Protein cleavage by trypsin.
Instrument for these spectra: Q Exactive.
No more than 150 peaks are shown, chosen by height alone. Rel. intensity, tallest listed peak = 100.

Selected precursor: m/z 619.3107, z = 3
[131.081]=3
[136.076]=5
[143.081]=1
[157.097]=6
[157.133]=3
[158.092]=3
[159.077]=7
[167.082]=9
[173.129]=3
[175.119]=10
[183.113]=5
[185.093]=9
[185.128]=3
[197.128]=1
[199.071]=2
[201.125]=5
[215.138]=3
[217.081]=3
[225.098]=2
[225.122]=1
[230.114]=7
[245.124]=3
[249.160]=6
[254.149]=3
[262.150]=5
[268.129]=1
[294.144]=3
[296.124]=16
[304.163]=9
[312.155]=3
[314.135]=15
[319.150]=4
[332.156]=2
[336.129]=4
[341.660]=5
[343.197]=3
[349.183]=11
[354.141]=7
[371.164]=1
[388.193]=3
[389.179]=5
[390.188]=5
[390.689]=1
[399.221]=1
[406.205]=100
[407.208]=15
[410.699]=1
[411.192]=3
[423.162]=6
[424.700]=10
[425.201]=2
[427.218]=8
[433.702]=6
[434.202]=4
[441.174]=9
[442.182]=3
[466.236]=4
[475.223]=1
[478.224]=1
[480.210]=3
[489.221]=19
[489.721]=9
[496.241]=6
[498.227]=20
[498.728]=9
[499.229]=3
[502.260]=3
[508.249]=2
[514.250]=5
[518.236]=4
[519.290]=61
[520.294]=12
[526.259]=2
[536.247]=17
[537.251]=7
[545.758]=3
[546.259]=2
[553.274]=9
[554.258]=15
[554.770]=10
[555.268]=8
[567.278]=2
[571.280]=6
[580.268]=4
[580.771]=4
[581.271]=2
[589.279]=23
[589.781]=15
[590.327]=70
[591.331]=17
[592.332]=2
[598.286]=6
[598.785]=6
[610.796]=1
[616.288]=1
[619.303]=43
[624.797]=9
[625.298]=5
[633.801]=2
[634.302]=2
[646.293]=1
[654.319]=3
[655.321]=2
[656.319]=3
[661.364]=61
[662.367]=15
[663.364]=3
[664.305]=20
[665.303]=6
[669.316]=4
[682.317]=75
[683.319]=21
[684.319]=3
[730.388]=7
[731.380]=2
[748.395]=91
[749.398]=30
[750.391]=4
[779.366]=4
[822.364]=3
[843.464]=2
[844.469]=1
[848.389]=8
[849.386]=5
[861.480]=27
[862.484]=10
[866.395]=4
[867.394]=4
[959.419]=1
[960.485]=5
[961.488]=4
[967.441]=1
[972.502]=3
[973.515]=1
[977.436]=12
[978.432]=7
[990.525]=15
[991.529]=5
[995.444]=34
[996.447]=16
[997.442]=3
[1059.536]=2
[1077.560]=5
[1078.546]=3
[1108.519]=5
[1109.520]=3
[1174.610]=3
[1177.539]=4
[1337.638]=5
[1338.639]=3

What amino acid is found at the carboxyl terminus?
Arginine, written R.

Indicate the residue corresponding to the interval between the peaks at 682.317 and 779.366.
It works out to 97.049, which fits proline (P) (residue mass 97.053).

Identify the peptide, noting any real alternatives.
ESHSIQPSELSAALGSSR (prob. 0.99)

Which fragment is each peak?
131.081 -> SA-CO internal | 143.081 -> AA internal | 157.097 -> PS-CO internal | 157.133 -> AL-CO internal | 158.092 -> y1-NH3 | 159.077 -> SA internal | 167.082 -> PS-H2O internal | 173.129 -> SI-CO internal | 175.119 -> y1 | 183.113 -> SI-H2O internal | 185.093 -> PS internal | 185.128 -> AL internal | 199.071 -> b2-H2O | 201.125 -> SI internal | 217.081 -> b2 | 225.098 -> SH internal | 230.114 -> SAA internal | 245.124 -> y2-NH3 | 262.150 -> y2 | 296.124 -> PSE-H2O internal | 314.135 -> PSE internal | 332.156 -> y3-NH3 | 336.129 -> b3-H2O | 341.660 -> b6++ | 343.197 -> LSAA internal | 349.183 -> y3 | 354.141 -> b3 | 388.193 -> y4-H2O | 389.179 -> y4-NH3 | 390.188 -> b7++ | 390.689 -> b7++ 13C | 406.205 -> y4 | 407.208 -> y4 13C | 423.162 -> b4-H2O | 424.700 -> b8-H2O++ | 425.201 -> b8-H2O++ 13C | 427.218 -> PSEL internal | 433.702 -> b8++ | 434.202 -> b8++ 13C | 441.174 -> b4 | 442.182 -> b4 13C | 466.236 -> HSIQ internal | 489.221 -> b9-H2O++ | 489.721 -> b9-H2O++ 13C | 498.227 -> b9++ | 498.728 -> b9++ 13C | 499.229 -> b9++ 13C2 | 502.260 -> y5-NH3 | 514.250 -> PSELS internal | 519.290 -> y5 | 520.294 -> y5 13C | 526.259 -> a5 | 536.247 -> b5-H2O | 537.251 -> b5-H2O 13C | 545.758 -> b10-H2O++ | 546.259 -> b10-H2O++ 13C | 554.258 -> b5 | 554.770 -> b10++ | 555.268 -> b10++ 13C | 589.279 -> b11-H2O++ | 589.781 -> b11-H2O++ 13C | 590.327 -> y6 | 591.331 -> y6 13C | 592.332 -> y6 13C2 | 598.286 -> b11++ | 598.785 -> b11++ 13C | 619.303 -> p+++ | 624.797 -> b12-H2O++ | 625.298 -> b12-H2O++ 13C | 633.801 -> b12++ | 634.302 -> b12++ 13C | 654.319 -> a6 | 655.321 -> a6 13C | 661.364 -> y7 | 662.367 -> y7 13C | 663.364 -> y7 13C2 | 664.305 -> b6-H2O | 665.303 -> b6-H2O 13C | 669.316 -> b13++ | 682.317 -> b6 | 683.319 -> b6 13C | 684.319 -> b6 13C2 | 730.388 -> y8-H2O | 731.380 -> y8-H2O 13C | 748.395 -> y8 | 749.398 -> y8 13C | 750.391 -> y8 13C2 | 779.366 -> b7 | 843.464 -> y9-H2O | 844.469 -> y9-H2O 13C | 848.389 -> b8-H2O | 849.386 -> b8-H2O 13C | 861.480 -> y9 | 862.484 -> y9 13C | 866.395 -> b8 | 867.394 -> b8 13C | 967.441 -> a9 | 972.502 -> y10-H2O | 973.515 -> y10-H2O 13C | 977.436 -> b9-H2O | 978.432 -> b9-H2O 13C | 990.525 -> y10 | 991.529 -> y10 13C | 995.444 -> b9 | 996.447 -> b9 13C | 997.442 -> b9 13C2 | 1059.536 -> y11-H2O | 1077.560 -> y11 | 1078.546 -> y11 13C | 1108.519 -> b10 | 1109.520 -> b10 13C | 1174.610 -> y12 | 1177.539 -> b11-H2O | 1337.638 -> b13 | 1338.639 -> b13 13C

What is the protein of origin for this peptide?
Transcriptional repressor MprA (mprA, A0A6L9JJ99), residues 72 to 89.